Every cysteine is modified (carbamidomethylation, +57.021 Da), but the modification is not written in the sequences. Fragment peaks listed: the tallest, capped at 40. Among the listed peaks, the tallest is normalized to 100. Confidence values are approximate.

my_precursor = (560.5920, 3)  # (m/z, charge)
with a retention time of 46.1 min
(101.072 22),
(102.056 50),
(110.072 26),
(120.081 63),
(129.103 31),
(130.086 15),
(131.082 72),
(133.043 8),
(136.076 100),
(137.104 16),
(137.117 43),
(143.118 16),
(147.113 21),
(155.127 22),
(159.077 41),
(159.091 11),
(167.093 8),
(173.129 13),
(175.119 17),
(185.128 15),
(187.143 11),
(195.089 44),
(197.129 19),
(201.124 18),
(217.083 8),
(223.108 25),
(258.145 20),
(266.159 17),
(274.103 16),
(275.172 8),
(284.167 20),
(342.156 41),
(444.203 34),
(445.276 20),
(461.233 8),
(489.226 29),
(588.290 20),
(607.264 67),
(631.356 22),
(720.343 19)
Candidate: GHFFVEDQIYCEK[Label:13C(6)15N(2)], 99%
Error: +0.0 ppm
Intensity explained: 60%
Bond coverage: 9 of 12
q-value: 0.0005
Protein match: PDZ and LIM domain protein 1 (PDLIM1, O00151)
Neutral mass: 1678.754 Da
Order taken from the database: G1-H2, E6-Q8
Assigned peaks:
mz,ion
155.127,y1
284.167,y2
444.203,y3
607.264,y4
720.343,y5
195.089,b2
342.156,b3
489.226,b4
588.290,b5
137.117,y1-H2O
266.159,y2-H2O
167.093,a2
461.233,a4
101.072,immonium Q
102.056,immonium E
110.072,immonium H
120.081,immonium F
133.043,immonium C(cam)
136.076,immonium Y

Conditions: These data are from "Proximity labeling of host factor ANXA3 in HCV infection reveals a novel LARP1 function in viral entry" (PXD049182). Experimental condition: organism: Homo sapiens; hepatitis C virus; strain: Huh7.5; material: cell lysate streptavidin pull-down; extract: biotinylated proteins, streptavidin enrichment, in-gel trypsin digest. The proteins underwent trypsin digestion. These are HCD spectra acquired on Q Exactive.